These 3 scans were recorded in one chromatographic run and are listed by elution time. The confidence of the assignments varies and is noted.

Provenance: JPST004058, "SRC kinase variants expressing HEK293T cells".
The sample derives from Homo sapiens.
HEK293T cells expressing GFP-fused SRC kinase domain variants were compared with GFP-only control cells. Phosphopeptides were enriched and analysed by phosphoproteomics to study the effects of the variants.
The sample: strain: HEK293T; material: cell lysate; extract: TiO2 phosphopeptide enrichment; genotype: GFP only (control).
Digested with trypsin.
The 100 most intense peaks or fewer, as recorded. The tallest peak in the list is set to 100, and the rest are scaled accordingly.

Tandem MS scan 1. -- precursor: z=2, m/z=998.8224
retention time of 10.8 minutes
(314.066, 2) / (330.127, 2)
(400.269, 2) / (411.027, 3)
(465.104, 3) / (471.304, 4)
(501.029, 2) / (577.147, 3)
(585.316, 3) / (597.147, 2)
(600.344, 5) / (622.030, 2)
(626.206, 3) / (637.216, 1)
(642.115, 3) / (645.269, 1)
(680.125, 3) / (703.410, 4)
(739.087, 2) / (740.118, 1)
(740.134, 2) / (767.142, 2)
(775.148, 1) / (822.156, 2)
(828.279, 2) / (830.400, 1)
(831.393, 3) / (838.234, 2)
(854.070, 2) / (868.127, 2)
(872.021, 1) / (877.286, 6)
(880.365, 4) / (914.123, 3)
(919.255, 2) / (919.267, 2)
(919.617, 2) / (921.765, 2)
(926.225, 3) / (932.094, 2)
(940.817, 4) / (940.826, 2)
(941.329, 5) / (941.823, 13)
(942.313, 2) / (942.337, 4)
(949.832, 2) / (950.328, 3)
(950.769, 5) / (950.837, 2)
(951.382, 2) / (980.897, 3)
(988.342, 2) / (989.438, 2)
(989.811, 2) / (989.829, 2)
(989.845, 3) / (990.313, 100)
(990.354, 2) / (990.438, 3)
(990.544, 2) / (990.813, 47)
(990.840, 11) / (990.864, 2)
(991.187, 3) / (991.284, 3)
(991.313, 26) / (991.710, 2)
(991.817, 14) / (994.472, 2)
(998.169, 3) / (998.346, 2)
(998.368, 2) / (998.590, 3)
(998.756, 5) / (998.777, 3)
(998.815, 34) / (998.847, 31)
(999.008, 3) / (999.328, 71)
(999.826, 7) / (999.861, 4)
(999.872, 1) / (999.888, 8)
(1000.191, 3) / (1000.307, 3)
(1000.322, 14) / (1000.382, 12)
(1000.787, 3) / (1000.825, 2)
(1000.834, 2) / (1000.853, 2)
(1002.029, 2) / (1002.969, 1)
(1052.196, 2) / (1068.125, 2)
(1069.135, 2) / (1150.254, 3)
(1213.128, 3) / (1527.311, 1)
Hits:
#1 QDS(+79.97)S(+79.97)DEDDDDDEAPKR (high)
Fragment ions:
m/z 990.313: precursor-NH3++
m/z 998.815: precursor++
m/z 877.286: y14++
m/z 600.344: y5
m/z 471.304: y4
m/z 950.328: precursor-H3PO4++ isotope
m/z 950.837: precursor-H3PO4++ 2nd isotope
m/z 1052.196: b8
m/z 822.156: b6
m/z 828.279: y14-H3PO4++
m/z 989.811: precursor-H2O++
m/z 949.832: precursor-H3PO4++
m/z 400.269: y3
m/z 830.400: y7

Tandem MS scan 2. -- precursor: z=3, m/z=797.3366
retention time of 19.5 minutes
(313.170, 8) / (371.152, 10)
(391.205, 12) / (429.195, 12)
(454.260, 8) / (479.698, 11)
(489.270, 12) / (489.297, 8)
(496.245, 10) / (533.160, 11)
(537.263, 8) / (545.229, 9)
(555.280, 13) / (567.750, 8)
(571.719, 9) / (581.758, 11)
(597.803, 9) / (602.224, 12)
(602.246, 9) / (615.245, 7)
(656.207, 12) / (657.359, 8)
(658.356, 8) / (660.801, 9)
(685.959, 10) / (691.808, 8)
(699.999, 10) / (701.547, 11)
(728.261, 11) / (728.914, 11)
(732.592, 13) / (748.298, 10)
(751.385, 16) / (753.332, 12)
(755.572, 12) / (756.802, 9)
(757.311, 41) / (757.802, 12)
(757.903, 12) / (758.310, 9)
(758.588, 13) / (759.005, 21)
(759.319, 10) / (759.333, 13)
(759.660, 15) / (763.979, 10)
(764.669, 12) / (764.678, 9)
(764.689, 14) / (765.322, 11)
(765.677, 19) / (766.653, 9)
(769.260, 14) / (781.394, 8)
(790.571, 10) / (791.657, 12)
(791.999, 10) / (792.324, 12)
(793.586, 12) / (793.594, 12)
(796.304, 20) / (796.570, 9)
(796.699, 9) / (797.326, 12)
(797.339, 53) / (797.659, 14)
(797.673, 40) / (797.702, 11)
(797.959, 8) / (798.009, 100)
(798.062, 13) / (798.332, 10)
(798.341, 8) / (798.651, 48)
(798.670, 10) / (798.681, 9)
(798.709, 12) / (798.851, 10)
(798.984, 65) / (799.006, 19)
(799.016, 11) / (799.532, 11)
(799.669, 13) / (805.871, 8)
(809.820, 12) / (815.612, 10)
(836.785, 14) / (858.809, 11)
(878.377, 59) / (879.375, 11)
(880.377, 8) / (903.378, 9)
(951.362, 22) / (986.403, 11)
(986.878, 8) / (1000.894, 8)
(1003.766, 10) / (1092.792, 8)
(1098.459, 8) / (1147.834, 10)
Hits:
#1 RESIS(+79.97)PQPADSAC(+57.02)SS(+79.97)PAPSTGK (moderate)
#2 RES(+79.97)ISPQPADSAC(+57.02)SS(+79.97)PAPSTGK (very low)
Localization is not certain.
Fragment ions (top candidate):
m/z 878.377: b7
m/z 951.362: b17++
m/z 797.659: precursor+++ isotope
m/z 555.280: b5-H3PO4
m/z 797.326: precursor+++
m/z 489.270: y5
m/z 791.657: precursor-NH3+++
m/z 764.669: precursor-H3PO4+++
m/z 602.224: internal-PADSAC(+57.02)
m/z 858.809: b15-NH3++
m/z 479.698: b8-NH3++
m/z 879.375: b7 isotope
m/z 748.298: y15-NH3++
m/z 791.999: precursor-NH3+++ isotope
m/z 756.802: y15++
m/z 657.359: y7
m/z 880.377: b7 2nd isotope
m/z 1000.894: y19-NH3++
m/z 615.245: y12++

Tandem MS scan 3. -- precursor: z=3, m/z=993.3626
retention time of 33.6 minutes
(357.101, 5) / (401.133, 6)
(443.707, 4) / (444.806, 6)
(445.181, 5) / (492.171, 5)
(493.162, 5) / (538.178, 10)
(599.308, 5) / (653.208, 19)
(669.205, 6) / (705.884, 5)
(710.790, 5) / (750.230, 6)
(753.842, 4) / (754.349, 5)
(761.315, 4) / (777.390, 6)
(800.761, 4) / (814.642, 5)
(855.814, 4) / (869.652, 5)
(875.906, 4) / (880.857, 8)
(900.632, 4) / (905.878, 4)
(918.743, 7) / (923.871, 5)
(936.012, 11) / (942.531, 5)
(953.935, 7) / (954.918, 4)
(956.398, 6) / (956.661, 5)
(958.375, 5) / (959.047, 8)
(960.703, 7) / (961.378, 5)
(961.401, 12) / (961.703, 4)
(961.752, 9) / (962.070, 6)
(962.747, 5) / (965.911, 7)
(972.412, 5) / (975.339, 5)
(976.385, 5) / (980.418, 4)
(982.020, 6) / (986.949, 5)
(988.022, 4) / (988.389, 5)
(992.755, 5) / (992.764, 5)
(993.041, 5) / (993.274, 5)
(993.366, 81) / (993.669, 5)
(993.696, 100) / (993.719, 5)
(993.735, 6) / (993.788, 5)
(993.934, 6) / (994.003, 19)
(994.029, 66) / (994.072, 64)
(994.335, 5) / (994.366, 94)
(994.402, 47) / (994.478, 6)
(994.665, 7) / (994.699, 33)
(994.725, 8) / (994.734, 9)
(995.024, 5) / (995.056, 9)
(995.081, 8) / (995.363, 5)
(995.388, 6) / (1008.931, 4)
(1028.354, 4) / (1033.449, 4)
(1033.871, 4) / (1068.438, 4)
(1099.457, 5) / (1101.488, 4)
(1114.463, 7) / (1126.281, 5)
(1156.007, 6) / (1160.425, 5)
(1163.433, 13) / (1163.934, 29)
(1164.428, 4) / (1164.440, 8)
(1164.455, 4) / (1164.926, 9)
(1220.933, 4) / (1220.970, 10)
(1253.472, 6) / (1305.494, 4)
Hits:
#1 DGDSYDPY(+79.97)DFSDTEEEM(+15.99)PQVHT(+79.97)PK (low)
#2 DGDSYDPYDFS(+79.97)DTEEEM(+15.99)PQVHT(+79.97)PK (very low)
#3 DGDSYDPYDFSDT(+79.97)EEEM(+15.99)PQVHT(+79.97)PK (very low)
Localization is not certain.
Fragment ions (top candidate):
m/z 1163.934: y18++ isotope
m/z 653.208: b6
m/z 1163.433: y18++
m/z 538.178: b5
m/z 1164.926: y18++ 3rd isotope
m/z 1164.440: y18++ 2nd isotope
m/z 1114.463: y18-H3PO4++
m/z 960.703: precursor-H3PO4+++
m/z 1253.472: y20-H3PO4++
m/z 710.790: y11++
m/z 357.101: b4-H2O
m/z 1033.449: y8
m/z 443.707: y7++
m/z 761.315: y12++
m/z 1164.428: y18++ 2nd isotope
m/z 1220.933: y19++